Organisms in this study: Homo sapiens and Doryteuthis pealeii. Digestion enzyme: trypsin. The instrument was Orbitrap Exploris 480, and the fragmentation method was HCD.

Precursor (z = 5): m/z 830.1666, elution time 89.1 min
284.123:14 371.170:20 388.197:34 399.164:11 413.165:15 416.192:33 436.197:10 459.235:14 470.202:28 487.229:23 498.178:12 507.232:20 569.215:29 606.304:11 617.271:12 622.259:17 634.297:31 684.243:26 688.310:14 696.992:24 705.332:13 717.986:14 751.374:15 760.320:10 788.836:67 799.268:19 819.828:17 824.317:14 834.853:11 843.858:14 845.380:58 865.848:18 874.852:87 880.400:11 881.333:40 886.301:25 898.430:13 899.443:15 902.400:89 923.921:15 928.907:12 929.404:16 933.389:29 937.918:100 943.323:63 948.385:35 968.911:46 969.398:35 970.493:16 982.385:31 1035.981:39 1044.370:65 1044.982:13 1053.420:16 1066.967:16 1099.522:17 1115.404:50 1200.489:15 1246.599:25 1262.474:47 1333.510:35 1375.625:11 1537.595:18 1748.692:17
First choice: DGIC[+57.0215]KQTFTGHESDINAITYFPNGFAFATGSDDATC[+119.0041]R
Certainty: 0.85
Chemical formula: C177H260N48O62S3; Calculated mass: 4145.7830 Da; Error: +3.3 ppm; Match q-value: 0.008
Peak labels:
937.918 → b17++
902.400 → b16++
874.852 → y16++
788.836 → b14++
1044.370 → y9+
943.323 → y8+
845.380 → b15++
1115.404 → y10+
1262.474 → y11+
1035.981 → b19-H2O++
1333.510 → y12+
948.385 → y17++
416.192 → int(FPNG)
634.297 → int(PNGFAF)
569.215 → y4+
684.243 → y5+
886.301 → y7+
696.992 → b19+++
487.229 → int(PNGFA)
799.268 → y6+
1537.595 → y14+
865.848 → y16-H2O++
1748.692 → y16+
929.404 → b17-NH3++
459.235 → int(GIC[+57.0215]K)
1044.982 → b19++
498.178 → y3+
928.907 → b17-H2O++